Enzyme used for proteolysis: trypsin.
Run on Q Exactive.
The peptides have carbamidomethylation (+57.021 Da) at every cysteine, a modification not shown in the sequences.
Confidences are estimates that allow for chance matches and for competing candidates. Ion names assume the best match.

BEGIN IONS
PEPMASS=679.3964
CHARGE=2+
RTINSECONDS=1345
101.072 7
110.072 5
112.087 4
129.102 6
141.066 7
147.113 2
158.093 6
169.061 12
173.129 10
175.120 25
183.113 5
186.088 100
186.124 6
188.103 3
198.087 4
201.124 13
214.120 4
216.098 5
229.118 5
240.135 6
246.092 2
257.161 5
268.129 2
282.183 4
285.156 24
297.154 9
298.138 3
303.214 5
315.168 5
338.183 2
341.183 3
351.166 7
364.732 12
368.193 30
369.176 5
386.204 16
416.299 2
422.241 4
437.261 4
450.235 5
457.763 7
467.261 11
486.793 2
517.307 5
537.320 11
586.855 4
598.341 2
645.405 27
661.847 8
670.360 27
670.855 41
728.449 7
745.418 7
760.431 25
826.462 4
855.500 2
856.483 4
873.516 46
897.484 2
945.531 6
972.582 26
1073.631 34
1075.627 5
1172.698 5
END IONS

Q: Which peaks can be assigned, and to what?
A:
y1 147.113
y2 303.214
y3 416.299
y5 645.405
y6 760.431
y7 873.516
y7^2 437.261
y8 972.582
y8^2 486.793
y9 1073.631
y9^2 537.320
y10 1172.698
y10^2 586.855
b2 186.088
b3 285.156
b4 386.204
y1-18 129.102
y7-18 855.500
y7-17 856.483
b2-17 169.061
b3-17 268.129
b4-18 368.193
b4-17 369.176
b5-18 467.261
a2 158.093
a3 257.161
int. VT-28 173.129
int. VT-18 183.113
int. NV-28 186.124
int. VT 201.124
int. NV 214.120
int. LD 229.118
int. NVT-18 297.154
int. NVT 315.168
immonium Q 101.072
immonium R-17 112.087

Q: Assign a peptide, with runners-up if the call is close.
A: {"ANVTVLDTQIRK": "99%"}

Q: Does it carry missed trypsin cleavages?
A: Yes, 1; the enzyme did not cut after R11.

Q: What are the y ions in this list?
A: y1, y2, y3, y5, y6, y7, y8, y9 and y10.

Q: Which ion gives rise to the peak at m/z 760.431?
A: The peak at m/z 760.431 comes from y6, that is, the last 6 residues (DTQIRK), charge 1+.